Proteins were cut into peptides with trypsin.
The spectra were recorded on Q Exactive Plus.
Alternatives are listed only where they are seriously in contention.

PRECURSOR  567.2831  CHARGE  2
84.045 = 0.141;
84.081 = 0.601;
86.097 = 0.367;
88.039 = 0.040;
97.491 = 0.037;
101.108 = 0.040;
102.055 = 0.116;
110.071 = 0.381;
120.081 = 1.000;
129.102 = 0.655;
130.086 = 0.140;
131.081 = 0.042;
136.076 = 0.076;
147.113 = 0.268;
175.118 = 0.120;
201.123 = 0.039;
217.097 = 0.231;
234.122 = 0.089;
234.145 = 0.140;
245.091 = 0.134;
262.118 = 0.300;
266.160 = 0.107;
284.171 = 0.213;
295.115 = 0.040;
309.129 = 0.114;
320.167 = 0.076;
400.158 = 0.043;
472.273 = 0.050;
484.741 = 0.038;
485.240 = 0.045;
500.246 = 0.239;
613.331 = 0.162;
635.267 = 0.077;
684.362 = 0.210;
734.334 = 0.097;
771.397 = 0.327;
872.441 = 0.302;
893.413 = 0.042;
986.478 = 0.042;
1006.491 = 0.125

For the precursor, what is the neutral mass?
The m/z less the proton mass (1.00728), all multiplied by 2, is 1132.552 Da.

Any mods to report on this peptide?
Negative.

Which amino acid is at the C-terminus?
K, lysine.

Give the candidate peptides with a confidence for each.
FNTSAISEHK
Posterior probability: 99%

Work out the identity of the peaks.
84.045: imm. E-H2O, 84.081: imm. K-NH3, 86.097: imm. L/I, 101.108: imm. K, 102.055: imm. E, 110.071: imm. H, 120.081: imm. F, 129.102: y1-H2O, 130.086: y1-NH3, 147.113: y1, 201.123: internal IS, 234.122: a2, 245.091: b2-NH3, 262.118: b2, 266.160: y2-H2O, 284.171: y2, 484.741: y9-H2O++, 485.240: y9-NH3++, 500.246: y4, 613.331: y5, 684.362: y6, 771.397: y7, 872.441: y8, 986.478: y9

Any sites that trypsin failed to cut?
None.

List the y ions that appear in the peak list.
y1, y2, y4, y5, y6, y7, y8 and y9.

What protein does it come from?
Putative RNA polymerase II subunit B1 CTD phosphatase Rpap2 (Rpap2, Q8VC34), residues 309 to 318.